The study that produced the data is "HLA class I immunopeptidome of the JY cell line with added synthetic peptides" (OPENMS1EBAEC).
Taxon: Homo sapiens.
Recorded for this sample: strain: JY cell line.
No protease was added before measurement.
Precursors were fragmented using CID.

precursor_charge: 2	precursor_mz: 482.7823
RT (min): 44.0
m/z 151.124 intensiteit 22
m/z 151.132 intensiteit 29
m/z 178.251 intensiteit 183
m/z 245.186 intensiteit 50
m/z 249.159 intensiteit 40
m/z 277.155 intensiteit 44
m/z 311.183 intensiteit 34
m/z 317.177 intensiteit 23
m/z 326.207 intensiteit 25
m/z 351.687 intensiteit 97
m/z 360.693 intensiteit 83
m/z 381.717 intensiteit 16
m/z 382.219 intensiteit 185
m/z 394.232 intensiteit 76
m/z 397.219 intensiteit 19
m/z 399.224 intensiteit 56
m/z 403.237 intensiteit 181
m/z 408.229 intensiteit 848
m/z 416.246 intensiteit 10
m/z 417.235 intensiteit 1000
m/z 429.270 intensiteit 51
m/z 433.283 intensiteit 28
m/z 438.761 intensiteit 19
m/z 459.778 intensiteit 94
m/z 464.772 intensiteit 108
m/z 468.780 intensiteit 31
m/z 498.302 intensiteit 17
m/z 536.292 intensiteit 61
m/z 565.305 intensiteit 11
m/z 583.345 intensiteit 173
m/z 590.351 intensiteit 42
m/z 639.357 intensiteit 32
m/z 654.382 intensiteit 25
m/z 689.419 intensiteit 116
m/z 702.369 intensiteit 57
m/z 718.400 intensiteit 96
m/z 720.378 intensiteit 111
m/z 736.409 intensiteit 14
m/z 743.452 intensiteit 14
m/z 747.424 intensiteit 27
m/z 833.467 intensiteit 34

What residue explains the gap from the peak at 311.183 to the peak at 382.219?
Gap: 71.036 | Match: alanine (A) | Residue mass: 71.037

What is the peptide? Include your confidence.
  GPRAPGPSLL | very strong

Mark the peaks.
245.186 y2+, 429.270 y4+, 583.345 y6+, 654.382 y7+, 311.183 b3+, 382.219 b4+, 536.292 b6+, 317.177 b7++, 720.378 b8+, 360.693 b8++, 833.467 b9+, 417.235 b9++, 702.369 b8-H2O+, 351.687 b8-H2O++, 408.229 b9-H2O++

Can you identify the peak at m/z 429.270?
m/z 429.270, ion y4+, the last 4 residues (PSLL), charge 1+.

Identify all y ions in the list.
y2, y4, y6 and y7.

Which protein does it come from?
Nucleoside diphosphate kinase, mitochondrial (NME4, O00746), residues 16 to 25.